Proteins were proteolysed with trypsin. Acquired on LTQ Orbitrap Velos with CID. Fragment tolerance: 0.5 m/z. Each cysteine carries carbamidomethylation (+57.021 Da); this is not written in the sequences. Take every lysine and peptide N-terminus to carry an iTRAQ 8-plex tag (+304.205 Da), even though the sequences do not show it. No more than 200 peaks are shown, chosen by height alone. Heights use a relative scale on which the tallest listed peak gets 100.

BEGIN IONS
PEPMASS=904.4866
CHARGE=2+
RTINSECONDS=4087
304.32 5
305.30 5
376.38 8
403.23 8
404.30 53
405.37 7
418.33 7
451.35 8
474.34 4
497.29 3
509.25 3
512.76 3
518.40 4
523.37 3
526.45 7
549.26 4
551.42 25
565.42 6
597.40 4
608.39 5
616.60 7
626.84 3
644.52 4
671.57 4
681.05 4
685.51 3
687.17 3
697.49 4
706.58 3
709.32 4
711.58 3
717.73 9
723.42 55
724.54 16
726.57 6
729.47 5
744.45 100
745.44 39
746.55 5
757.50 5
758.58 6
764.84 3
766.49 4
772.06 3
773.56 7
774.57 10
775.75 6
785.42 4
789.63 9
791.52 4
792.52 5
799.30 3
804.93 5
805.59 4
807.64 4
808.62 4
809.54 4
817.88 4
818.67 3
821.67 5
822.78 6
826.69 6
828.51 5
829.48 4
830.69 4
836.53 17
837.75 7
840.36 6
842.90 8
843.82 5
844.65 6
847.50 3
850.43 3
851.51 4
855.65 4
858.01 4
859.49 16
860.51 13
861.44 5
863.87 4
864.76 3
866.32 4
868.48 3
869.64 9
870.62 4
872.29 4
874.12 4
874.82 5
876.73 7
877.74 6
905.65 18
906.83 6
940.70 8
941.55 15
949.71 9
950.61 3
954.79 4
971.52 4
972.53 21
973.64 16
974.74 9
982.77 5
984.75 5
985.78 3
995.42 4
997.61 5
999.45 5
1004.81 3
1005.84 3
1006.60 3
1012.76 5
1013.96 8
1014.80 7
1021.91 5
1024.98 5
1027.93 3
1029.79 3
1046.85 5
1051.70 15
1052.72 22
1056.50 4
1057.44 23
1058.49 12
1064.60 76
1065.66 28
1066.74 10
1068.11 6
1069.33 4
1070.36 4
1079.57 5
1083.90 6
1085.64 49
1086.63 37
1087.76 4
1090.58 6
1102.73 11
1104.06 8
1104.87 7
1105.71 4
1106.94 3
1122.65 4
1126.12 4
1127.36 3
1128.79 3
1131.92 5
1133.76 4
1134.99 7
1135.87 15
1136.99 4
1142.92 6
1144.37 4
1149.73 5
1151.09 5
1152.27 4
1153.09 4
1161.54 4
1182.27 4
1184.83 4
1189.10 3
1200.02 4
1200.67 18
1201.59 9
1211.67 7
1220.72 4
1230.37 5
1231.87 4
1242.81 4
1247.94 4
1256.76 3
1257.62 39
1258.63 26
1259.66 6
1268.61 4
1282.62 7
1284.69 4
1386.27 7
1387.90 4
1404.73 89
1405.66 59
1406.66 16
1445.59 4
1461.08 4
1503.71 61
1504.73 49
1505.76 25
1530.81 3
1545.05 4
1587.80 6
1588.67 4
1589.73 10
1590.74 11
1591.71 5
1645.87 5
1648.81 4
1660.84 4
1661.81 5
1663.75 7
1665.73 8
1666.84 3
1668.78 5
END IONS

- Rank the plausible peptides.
  VFGDILDFAYTSR (very likely)

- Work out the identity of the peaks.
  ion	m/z
y6	744.45
y12	1404.73
b7	1064.60
y12 iso1	1405.66
b4	723.42
b1	404.30
y9	1085.64
y6 iso1	745.44
y11	1257.62
y9 iso1	1086.63
b7 iso1	1065.66
y11 iso1	1258.63
b2	551.42
y8	972.53
y10	1200.67
b5	836.53
b4 iso1	724.54
y7	859.49
y8 iso1	973.64
b6	949.71
y10 iso1	1201.59
a1	376.38
b1 iso1	405.37
b8	1211.67
b3	608.39
y5	597.40
b6 iso1	950.61
a2	523.37
y4-17	509.25

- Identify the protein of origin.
  POZ (BTB) and AT hook containing zinc finger 1 (Patz1, A0A0G2K420, Rattus norvegicus), residues 113 to 125.